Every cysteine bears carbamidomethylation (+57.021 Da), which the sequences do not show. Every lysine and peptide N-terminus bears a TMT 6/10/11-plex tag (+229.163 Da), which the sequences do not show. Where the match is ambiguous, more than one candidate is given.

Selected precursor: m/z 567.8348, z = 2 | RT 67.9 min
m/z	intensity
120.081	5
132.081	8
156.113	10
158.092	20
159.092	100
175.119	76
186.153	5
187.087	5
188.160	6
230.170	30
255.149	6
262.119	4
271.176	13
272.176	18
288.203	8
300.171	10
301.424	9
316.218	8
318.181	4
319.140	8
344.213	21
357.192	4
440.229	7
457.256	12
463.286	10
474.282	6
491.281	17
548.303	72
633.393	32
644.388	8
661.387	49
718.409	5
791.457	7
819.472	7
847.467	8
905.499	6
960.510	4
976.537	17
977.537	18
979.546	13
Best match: NFGIWLR
Estimated probability: 99%
Molecular formula: C52[13C]4H84N13[15N]O11; Calculated monoisotopic mass: 1133.6549 Da; Error: +0.2 ppm; Share of listed intensity explained: 81%; Cleavages seen: 6 of 6; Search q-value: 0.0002; Organism: Mus musculus; Neutral mass: 1133.655 Da; Stretches of unproven order: none
Labelled peaks:
mz,ion
159.092,immonium W
175.119,y1
548.303,b3
661.387,b4
633.393,a4
230.170,cleaved tag
344.213,b1
158.092,y1-NH3
272.176,internal IW-CO
491.281,b2
271.176,y2-NH3
457.256,y3-NH3
300.171,internal IW
463.286,a2
316.218,a1
288.203,y2
644.388,y5
847.467,b5
791.457,y6
819.472,a5
474.282,y3
120.081,immonium F
357.192,internal GIW
318.181,internal FGI

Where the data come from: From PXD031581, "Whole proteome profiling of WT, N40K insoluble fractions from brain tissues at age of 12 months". The sample under study is from Mus musculus. Digestion of the proteins employed trypsin. Fragmentation was carried out by HCD, with Q Exactive HF as the instrument.